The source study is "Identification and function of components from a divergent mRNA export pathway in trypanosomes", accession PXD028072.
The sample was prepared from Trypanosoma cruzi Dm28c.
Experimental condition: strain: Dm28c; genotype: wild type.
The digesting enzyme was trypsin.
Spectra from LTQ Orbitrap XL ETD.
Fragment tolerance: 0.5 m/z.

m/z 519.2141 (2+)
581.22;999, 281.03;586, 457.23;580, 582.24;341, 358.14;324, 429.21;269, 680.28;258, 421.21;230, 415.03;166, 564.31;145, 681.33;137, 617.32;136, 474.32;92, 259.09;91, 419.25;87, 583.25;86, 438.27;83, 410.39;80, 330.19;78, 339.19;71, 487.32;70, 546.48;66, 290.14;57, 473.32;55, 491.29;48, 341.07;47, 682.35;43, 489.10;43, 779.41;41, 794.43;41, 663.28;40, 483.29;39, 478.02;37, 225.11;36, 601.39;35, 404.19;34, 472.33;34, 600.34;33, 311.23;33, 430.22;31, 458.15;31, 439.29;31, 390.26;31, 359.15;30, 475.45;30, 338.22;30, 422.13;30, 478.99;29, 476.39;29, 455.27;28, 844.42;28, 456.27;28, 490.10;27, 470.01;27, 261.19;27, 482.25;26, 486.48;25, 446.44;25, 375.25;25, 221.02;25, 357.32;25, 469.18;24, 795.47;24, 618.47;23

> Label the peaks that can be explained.
261.19 is y2 +NK, 421.21 is y3 +C[Carbamidomethyl], 581.22 is y4 +C[Carbamidomethyl], 680.28 is y5 +V, 779.41 is y6 +V, 259.09 is b2 +[Gln->pyro-Glu]-QM[Oxidation], 358.14 is b3 +V, 457.23 is b4 +V, 617.32 is b5 +C[Carbamidomethyl], 404.19 is y3-17, 663.28 is y5-17, 330.19 is a3, 429.21 is a4, 359.15 is b3 isotope, 422.13 is y3 isotope, 458.15 is b4 isotope, 582.24 is y4 isotope, 618.47 is b5 isotope, 681.33 is y5 isotope

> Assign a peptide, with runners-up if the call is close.
  [Gln->pyro-Glu]-QM[Oxidation]VVC[Carbamidomethyl]C[Carbamidomethyl]NK - very high, 99%

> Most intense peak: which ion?
It is y4 at m/z 581.22: the last 4 residues (CCNK), charge 1+.

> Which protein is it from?
Elongation factor 1-alpha (Ef-1-alpha) (TCDM_04654, V5DGZ5), residues 147 to 154.

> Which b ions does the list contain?
b2, b3, b4 and b5.